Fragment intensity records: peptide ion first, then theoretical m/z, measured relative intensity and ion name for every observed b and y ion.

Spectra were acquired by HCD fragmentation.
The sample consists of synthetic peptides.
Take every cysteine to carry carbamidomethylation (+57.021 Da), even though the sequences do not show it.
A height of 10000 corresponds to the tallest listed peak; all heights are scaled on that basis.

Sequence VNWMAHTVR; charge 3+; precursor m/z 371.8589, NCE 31
175.119(7300) "y1"
214.119(900) "b2"
256.651(2500) "y4^2"
274.187(1600) "y2"
292.169(1300) "y5^2"
357.689(900) "y6^2"
375.235(3799) "y3"
512.294(4299) "y4"
583.331(10000) "y5"
714.372(7700) "y6"
900.451(500) "y7"

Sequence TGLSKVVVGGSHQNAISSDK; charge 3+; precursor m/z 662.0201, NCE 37
147.113(6001) "y1"
159.076(5400) "b2"
262.140(4500) "y2"
272.160(3899) "b3"
349.172(3799) "y3"
359.193(2400) "b4"
436.204(10000) "y4"
487.287(1400) "b5"
500.246(3000) "y9^2"
543.762(600) "y10^2"
549.288(2200) "y5"
561.817(700) "b12^2"
572.273(1000) "y11^2"
586.356(4600) "b6"
600.784(4399) "y12^2"
625.846(1300) "b13^2"
650.318(6201) "y13^2"
682.868(3000) "b14^2"
685.424(3201) "b7"
699.852(5498) "y14^2"
718.386(2400) "b15^2"
734.368(5298) "y7"
749.386(3501) "y15^2"
784.493(1600) "b8"
813.434(1000) "y16^2"
856.950(1700) "y17^2"
862.427(3899) "y8"
985.568(1100) "b11"
999.485(1500) "y9"
1086.517(600) "y10"
1143.539(1000) "y11"
1200.560(4500) "y12"
1299.629(2500) "y13"
1398.697(1100) "y14"

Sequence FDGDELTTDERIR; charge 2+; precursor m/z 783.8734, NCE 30
175.119(1400) "y1"
263.103(400) "b2"
288.203(300) "y2"
320.124(200) "b3"
435.151(400) "b4"
444.304(700) "y3"
445.738(300) "y7^2"
502.280(900) "y8^2"
564.194(300) "b5"
566.801(4199) "y9^2"
573.347(2600) "y4"
624.315(200) "y10^2"
652.826(10000) "y11^2"
677.278(300) "b6"
688.374(200) "y5"
710.339(400) "y12^2"
778.325(200) "b7"
789.421(300) "y6"
890.469(400) "y7"
994.400(400) "b9"
1003.553(100) "y8"
1279.544(200) "b11"
1392.628(300) "b12"

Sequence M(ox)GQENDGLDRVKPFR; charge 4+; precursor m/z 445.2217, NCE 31
175.119(2000) "y1"
205.064(700) "b2"
210.124(2500) "y3^2"
268.173(1000) "y6^3"
322.187(1000) "y2"
333.123(1200) "b3"
344.210(500) "y8^3"
363.217(3201) "y9^3"
401.560(1100) "y10^3"
401.756(2000) "y6^2"
419.240(8701) "y3"
439.574(700) "y11^3"
459.269(5298) "y7^2"
462.165(900) "b4"
482.588(300) "y12^3"
515.811(3301) "y8^2"
544.322(10000) "y9^2"
547.335(400) "y4"
576.208(200) "b5"
601.836(3799) "y10^2"
646.404(300) "y5"
658.857(1400) "y11^2"
723.378(1200) "y12^2"

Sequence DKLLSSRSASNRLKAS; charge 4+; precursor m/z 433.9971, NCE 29
106.050(2600) "y1"
177.087(500) "y2"
244.129(1100) "b2"
357.213(700) "b3"
392.886(100) "y11^3"
400.735(500) "b7^2"
421.897(1100) "y12^3"
439.241(200) "b12^3"
459.592(5498) "y13^3"
467.259(200) "y9^2"
470.297(200) "b4"
476.935(100) "b13^3"
497.286(10000) "y14^3"
519.634(600) "b14^3"
539.985(300) "y15^3"
543.313(1600) "b15^3"
545.310(200) "y10^2"
557.329(100) "b5"
588.826(400) "y11^2"
632.342(3899) "y12^2"
688.884(1899) "y13^2"

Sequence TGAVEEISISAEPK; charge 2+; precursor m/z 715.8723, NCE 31
147.113(600) "y1"
159.076(3701) "b2"
230.114(10000) "b3"
244.166(4399) "y2"
329.182(2000) "b4"
373.208(500) "y3"
444.245(700) "y4"
458.225(1000) "b5"
531.277(2800) "y5"
587.267(1200) "b6"
601.319(300) "y11^2"
644.361(1300) "y6"
700.351(500) "b7"
731.393(5000) "y7"
787.383(200) "b8"
844.477(3401) "y8"
973.520(4099) "y9"
1102.563(6699) "y10"
1201.631(1600) "y11"
1272.668(300) "y12"

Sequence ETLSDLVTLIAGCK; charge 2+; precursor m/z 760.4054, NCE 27
147.113(400) "y1"
231.098(1600) "b2"
307.143(400) "y2"
344.182(600) "b3"
364.165(2100) "y3"
431.214(500) "b4"
435.202(4399) "y4"
546.241(900) "b5"
548.286(3101) "y5"
645.360(400) "y12^2"
659.325(900) "b6"
661.370(2300) "y6"
758.393(600) "b7"
762.418(10000) "y7"
859.441(300) "b8"
861.486(7700) "y8"
972.525(300) "b9"
974.570(3201) "y9"
1085.609(200) "b10"
1089.597(3799) "y10"
1176.629(6401) "y11"
1289.713(2200) "y12"

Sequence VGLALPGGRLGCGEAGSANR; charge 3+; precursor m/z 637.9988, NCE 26
270.181(400) "b3"
341.218(900) "b4"
454.302(500) "b5"
681.321(200) "y14^2"
729.847(10000) "y15^2"
786.389(1100) "y16^2"
821.908(900) "y17^2"
906.960(300) "y19^2"

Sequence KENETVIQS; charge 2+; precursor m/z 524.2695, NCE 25
106.050(600) "y1"
234.108(3301) "y2"
258.145(400) "b2"
347.193(1100) "y3"
351.177(500) "b6^2"
372.188(100) "b3"
407.719(1899) "b7^2"
471.748(400) "b8^2"
501.230(400) "b4"
602.278(700) "b5"
701.346(10000) "b6"
814.430(8599) "b7"
942.489(900) "b8"

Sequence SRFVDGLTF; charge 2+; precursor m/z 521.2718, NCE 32
166.086(8599) "y1"
244.140(400) "b2"
267.134(6299) "y2"
331.666(100) "b6^2"
391.209(300) "b3"
438.732(1500) "b8^2"
490.277(800) "b4"
605.304(4700) "b5"
662.326(6602) "b6"
775.410(10000) "b7"
876.457(3601) "b8"

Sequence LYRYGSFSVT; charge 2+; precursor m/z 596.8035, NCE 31
120.066(3601) "y1"
219.134(1700) "y2"
277.155(200) "b2"
433.256(1100) "b3"
444.224(200) "b7^2"
487.740(800) "b8^2"
537.274(200) "b9^2"
596.319(400) "b4"
653.341(600) "b5"
740.373(1899) "b6"
887.441(2800) "b7"
916.452(700) "y8"
974.473(10000) "b8"
1073.542(1801) "b9"
1079.516(300) "y9"

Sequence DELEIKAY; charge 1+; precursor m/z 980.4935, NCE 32
245.077(7900) "b2"
253.118(200) "y2"
358.161(8198) "b3"
381.213(4500) "y3"
487.203(10000) "b4"
494.297(1200) "y4"
600.288(1000) "b5"
623.340(200) "y5"
728.383(100) "b6"
736.424(200) "y6"
799.420(2700) "b7"

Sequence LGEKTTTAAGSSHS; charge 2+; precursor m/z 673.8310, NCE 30
171.113(1500) "b2"
243.109(4399) "y2"
300.155(1400) "b3"
330.141(1801) "y3"
428.250(2200) "b4"
474.194(3999) "y5"
524.257(3701) "y11^2"
529.298(2600) "b5"
545.231(2700) "y6"
588.778(2700) "y12^2"
616.269(3201) "y7"
617.289(5098) "y13^2"
621.310(3701) "b13^2"
717.316(3899) "y8"
818.364(6602) "y9"
919.412(10000) "y10"
1104.553(2400) "b12"

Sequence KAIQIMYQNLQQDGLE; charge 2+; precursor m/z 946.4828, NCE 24
148.060(1600) "y1"
200.139(700) "b2"
261.145(1700) "y2"
313.223(2800) "b3"
318.166(800) "y3"
433.193(2800) "y4"
441.282(1801) "b4"
545.789(900) "b9^2"
554.366(7700) "b5"
561.251(6602) "y5"
602.331(1600) "b10^2"
666.361(1200) "b11^2"
685.407(7998) "b6"
689.310(4600) "y6"
730.390(2700) "b12^2"
787.903(3201) "b13^2"
802.394(1801) "y7"
816.414(10000) "b14^2"
848.470(5400) "b7"
872.956(4700) "b15^2"
916.437(1600) "y8"
976.528(4600) "b8"
1044.496(1600) "y9"
1090.571(2900) "b9"
1203.655(5698) "b10"
1207.559(1700) "y10"
1331.714(4900) "b11"
1338.599(900) "y11"
1459.773(1400) "b12"
1574.800(300) "b13"